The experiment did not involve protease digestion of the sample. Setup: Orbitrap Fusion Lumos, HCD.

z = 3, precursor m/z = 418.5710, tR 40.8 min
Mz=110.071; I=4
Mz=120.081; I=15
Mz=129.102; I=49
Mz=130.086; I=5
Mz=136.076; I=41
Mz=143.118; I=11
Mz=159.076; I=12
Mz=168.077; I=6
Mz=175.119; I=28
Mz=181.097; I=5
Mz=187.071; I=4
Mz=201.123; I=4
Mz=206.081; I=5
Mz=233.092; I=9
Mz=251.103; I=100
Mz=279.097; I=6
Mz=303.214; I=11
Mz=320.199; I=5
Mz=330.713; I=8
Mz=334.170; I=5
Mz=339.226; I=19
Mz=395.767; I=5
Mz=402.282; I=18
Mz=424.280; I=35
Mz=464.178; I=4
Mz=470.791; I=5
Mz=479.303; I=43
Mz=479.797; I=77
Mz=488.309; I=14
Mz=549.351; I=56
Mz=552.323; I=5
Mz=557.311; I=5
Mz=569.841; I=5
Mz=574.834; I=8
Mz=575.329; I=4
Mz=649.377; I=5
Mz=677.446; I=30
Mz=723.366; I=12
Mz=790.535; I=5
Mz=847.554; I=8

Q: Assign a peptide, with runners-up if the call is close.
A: DYQGIKFVKR
Conf.: confident, 99%

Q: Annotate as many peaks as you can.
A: imm. F (120.081), imm. Y (136.076), y1+ (175.119), a2+ (251.103), b2+ (279.097), y2+ (303.214), y5-NH3++ (330.713), y5++ (339.226), y6++ (395.767), y3+ (402.282), y7++ (424.280), b4+ (464.178), y8-NH3++ (479.797), y8++ (488.309), y4+ (549.351), y9++ (569.841), y5+ (677.446), y6+ (790.535), y7+ (847.554)

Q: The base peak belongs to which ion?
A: m/z: 251.103 | Ion: a2+ | Description: the first 2 residues (DY), charge 1+, minus CO

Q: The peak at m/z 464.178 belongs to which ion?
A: For m/z 464.178, the assignment is b4+: the first 4 residues (DYQG), charge 1+.

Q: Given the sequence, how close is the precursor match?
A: The calculated value is m/z 418.5715, and the resulting error is -1.3 ppm.

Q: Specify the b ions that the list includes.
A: b2 and b4.